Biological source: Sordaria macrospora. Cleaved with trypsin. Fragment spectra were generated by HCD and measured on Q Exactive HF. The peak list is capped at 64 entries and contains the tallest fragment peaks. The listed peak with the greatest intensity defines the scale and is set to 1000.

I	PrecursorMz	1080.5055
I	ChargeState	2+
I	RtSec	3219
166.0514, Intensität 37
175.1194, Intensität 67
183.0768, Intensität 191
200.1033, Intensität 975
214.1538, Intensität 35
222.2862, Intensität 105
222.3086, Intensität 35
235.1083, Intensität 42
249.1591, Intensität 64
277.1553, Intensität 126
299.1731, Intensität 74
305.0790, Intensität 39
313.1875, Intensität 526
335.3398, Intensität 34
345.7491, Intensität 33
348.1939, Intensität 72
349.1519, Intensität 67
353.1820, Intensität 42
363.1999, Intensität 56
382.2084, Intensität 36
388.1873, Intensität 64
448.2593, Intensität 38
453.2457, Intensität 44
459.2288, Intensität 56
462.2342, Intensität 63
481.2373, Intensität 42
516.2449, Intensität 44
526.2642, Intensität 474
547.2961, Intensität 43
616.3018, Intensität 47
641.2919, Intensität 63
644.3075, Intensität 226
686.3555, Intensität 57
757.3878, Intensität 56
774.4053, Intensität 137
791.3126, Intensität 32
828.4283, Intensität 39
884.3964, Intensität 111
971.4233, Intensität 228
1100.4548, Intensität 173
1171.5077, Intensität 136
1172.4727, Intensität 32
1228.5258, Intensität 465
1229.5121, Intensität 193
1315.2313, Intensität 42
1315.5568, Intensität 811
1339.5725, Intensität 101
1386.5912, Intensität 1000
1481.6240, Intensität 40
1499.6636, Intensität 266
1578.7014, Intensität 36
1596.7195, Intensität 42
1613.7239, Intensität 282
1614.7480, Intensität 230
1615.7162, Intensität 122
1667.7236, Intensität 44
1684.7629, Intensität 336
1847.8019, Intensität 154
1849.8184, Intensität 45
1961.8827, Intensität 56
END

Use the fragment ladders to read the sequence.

Precursor neutral mass is 2158.996 Da (m/z 1080.5055, charge state 2+).

y series (read from the C-terminus; start 19.018, water plus a proton):
y1 175.1194: +156.1016 = R
y3 363.1999: +188.0805 = a gap that may be G + M, or S + T (this step gives no order)
y4 526.2642: +163.0643 = Y
y5 641.2919: +115.0277 = D
y7 884.3964: +243.1045 = a gap that may be D + K, or D + Q, or E + N, or G + W (this step gives no order)
y8 971.4233: +87.0269 = S
y9 1100.4548: +129.0315 = E
y10 1171.5077: +71.0529 = A
y11 1228.5258: +57.0181 = G
y12 1315.5568: +87.0310 = S
y13 1386.5912: +71.0344 = A
y14 1499.6636: +113.0724 = L/I
y15 1613.7239: +114.0603 = N
y16 1684.7629: +71.0390 = A
Final y -> MH+: 475.24 = residues left unassigned

The b-ion series, read from the N-terminus, with a start of 1.007 (one proton):
b2 200.1033: +199.0960 = a gap that may be A + Q (this step gives no order)
b3 313.1875: +113.0842 = L/I
b5 547.2961: +234.1086 = a gap that may be A + Y, or F + S, or H + P (this step gives no order)

Between the cleavages of b 313.1875 and y 1684.7629, by the precursor mass: 163.06 = Y

So far the sequence reads <199.0960>LYANLASGAES<243.1045>DY<188.0805>R, with masses in place of the unread parts. Mass does not tell L from I, so L stands for either.

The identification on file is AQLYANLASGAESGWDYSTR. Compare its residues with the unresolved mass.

AQ weighs 199.096, for the gap of 199.0960.
GW weighs 243.101, for the gap of 243.1045.
ST weighs 188.080, for the gap of 188.0805.
The whole peptide comes to 2158.992 Da, against 2158.996 measured.

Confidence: 99%
Peak assignments: 175.12 [y1], 183.08 [b2-NH3], 200.10 [b2], 235.11 [YA internal], 249.16 [LY-CO internal], 277.16 [LY internal], 299.17 [ANL internal], 313.19 [b3], 348.19 [LYA internal], 349.15 [YAN internal], 363.20 [y3], 459.23 [b4-NH3], 462.23 [LYAN internal], 526.26 [y4], 547.30 [b5], 641.29 [y5], 644.31 [b6-NH3], 757.39 [b7-NH3], 828.43 [b8-NH3], 884.40 [y7], 971.42 [y8], 1100.45 [y9], 1171.51 [y10], 1228.53 [y11], 1315.56 [y12], 1386.59 [y13], 1499.66 [y14], 1613.72 [y15], 1667.72 [y16-NH3], 1684.76 [y16]